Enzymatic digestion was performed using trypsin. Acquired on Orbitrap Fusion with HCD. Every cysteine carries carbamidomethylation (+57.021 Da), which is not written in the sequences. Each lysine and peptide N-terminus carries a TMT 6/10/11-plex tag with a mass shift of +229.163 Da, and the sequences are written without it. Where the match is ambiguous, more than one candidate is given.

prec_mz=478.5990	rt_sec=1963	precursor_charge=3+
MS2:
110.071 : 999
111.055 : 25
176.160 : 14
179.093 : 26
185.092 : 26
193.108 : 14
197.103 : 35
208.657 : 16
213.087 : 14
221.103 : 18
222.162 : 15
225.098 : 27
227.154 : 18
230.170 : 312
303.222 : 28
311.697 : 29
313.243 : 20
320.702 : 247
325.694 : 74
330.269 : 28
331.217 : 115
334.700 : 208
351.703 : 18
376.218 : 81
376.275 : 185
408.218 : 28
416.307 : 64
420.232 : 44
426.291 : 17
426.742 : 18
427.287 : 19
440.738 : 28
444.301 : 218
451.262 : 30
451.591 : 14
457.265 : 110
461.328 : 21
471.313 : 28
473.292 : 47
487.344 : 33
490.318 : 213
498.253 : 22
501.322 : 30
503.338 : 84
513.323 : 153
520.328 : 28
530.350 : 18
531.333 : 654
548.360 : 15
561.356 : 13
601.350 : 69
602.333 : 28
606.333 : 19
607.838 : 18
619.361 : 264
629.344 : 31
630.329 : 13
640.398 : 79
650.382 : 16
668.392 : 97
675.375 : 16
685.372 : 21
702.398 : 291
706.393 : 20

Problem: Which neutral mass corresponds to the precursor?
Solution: With 1.00728 as the proton mass, (m/z − 1.00728) × 3 = 1432.775 Da.

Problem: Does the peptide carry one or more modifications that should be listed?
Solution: Reportable modification: yes; oxidation on M5.

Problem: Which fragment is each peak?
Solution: imm H at 110.07, b3 at 531.33, cleaved tag at 230.17, y4-CH4SO at 702.40, y3 at 619.36, b2 at 444.30, y2 at 490.32, b4²⁺ at 334.70, y1 at 376.28, b3-H2O at 513.32, b1 at 331.22, prec-CH4SO³⁺ at 457.27, b4 at 668.39, a3 at 503.34, a4 at 640.40, b4-H2O²⁺ at 325.69, y3-H2O at 601.35, a2 at 416.31, y2-NH3 at 473.29, internal SH-CO at 197.10, y3-NH3 at 602.33, a1 at 303.22, b5²⁺ at 408.22, internal SH at 225.10, b2-H2O at 426.29, b4-H2O at 650.38

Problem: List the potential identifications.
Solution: TISHM(+15.99)ENK
Estimated confidence: 0.99

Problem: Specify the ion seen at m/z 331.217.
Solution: m/z 331.217 is due to b1, that is, the first residue (T), charge 1+.

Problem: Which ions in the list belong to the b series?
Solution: b1, b2, b3, b4 and b5.

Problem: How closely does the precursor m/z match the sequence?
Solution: Calculation gives m/z 478.5989, hence an error of +0.1 ppm.